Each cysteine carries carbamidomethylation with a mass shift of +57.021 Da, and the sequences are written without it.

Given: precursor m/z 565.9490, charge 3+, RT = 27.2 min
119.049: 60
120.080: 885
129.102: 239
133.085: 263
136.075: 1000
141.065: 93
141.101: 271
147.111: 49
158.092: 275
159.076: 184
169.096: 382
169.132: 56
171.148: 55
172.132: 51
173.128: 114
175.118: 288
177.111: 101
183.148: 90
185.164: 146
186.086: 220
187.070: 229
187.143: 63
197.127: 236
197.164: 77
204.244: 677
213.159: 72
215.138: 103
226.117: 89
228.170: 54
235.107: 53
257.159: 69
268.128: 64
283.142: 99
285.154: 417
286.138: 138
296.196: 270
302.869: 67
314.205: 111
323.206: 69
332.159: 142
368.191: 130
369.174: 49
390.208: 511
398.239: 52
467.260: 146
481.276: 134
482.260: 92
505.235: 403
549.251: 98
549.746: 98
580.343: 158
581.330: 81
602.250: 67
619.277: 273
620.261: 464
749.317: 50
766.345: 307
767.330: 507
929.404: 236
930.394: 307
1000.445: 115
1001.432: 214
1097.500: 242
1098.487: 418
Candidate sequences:
1. NAVITVPAYFN(deam)DSQR: high, 95%
Modified residues: deamidation on N11
Formula: C75H114N20O25
Mass error: -0.7 ppm
Matched intensity: 66%
Backbone bonds with an ion: 11 of 14
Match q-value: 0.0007
Observed mass: 1694.825 Da
Ions assigned: imm. F 120.08; imm. Y 136.08; int(PA-28) 141.10; a2 158.09; int(PA) 169.10; int(VP-28) 169.13; y1 175.12; int(VI-28) 185.16; b2 186.09; int(IT-28) 187.14; int(VP) 197.13; int(VI) 213.16; int(IT) 215.14; int(AY) 235.11; a3 257.16; b3-17 268.13; b3 285.15; int(VIT-18) 296.20; int(VIT) 314.21; int(PAY) 332.16; y3 390.21; b4 398.24; b5-18 481.28; b5-17 482.26; y4 505.24; y9^2 549.75; b6-18 580.34; b6-17 581.33; y5-18 602.25; y5 620.26; y6-18 749.32; y6 767.33; y7 930.39; y8 1001.43; y9 1098.49

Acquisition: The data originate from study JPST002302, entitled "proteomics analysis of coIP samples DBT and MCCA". Species: Mus musculus. Experimental condition: genotype: wild type; treatment: anti-DBT antibody pull-down. Digest: trypsin. The instrument was Q Exactive, and the fragmentation method was HCD.